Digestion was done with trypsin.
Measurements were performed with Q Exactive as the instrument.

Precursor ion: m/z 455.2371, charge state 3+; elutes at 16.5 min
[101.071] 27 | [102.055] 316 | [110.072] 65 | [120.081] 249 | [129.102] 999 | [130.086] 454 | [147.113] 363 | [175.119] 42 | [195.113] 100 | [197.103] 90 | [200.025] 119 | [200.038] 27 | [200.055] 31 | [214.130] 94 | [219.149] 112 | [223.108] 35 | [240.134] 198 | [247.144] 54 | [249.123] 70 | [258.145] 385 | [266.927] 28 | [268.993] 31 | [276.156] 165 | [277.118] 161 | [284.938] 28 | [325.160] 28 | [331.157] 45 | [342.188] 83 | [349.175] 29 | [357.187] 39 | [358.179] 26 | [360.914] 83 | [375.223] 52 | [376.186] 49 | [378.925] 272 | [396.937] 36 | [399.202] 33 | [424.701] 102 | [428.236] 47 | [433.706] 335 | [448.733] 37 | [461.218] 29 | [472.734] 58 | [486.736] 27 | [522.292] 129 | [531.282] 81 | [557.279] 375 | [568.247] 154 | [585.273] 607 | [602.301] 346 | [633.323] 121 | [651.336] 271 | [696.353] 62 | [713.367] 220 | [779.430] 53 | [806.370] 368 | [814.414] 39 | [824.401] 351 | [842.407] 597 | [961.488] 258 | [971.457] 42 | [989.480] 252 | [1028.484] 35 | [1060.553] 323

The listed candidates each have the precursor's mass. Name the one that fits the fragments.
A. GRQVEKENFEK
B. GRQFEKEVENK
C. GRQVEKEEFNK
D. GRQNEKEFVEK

Selected: D, GRQNEKEFVEK. Totals of matched b and y ions: 4 for A, 3 for B, 3 for C and 13 for D.

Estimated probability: 99%
Marked peaks: 101.071 [imm. Q]; 102.055 [imm. E]; 120.081 [imm. F]; 129.102 [y1-H2O]; 130.086 [y1-NH3]; 147.113 [y1]; 197.103 [b2-NH3]; 214.130 [b2]; 219.149 [internal-FV-CO]; 247.144 [internal-FV]; 249.123 [internal-EF-CO]; 258.145 [y2-H2O]; 276.156 [y2]; 277.118 [internal-EF]; 325.160 [b3-NH3]; 342.188 [b3]; 357.187 [b6^2+]; 358.179 [internal-EFV-H2O]; 375.223 [y3]; 376.186 [internal-EFV]; 486.736 [b8-NH3^2+]; 522.292 [y4]; 557.279 [a5]; 568.247 [b5-NH3]; 585.273 [b5]; 633.323 [y5-H2O]; 651.336 [y5]; 713.367 [b6]; 779.430 [y6]; 814.414 [a7]; 824.401 [b7-H2O]; 842.407 [b7]; 961.488 [a8]; 989.480 [b8]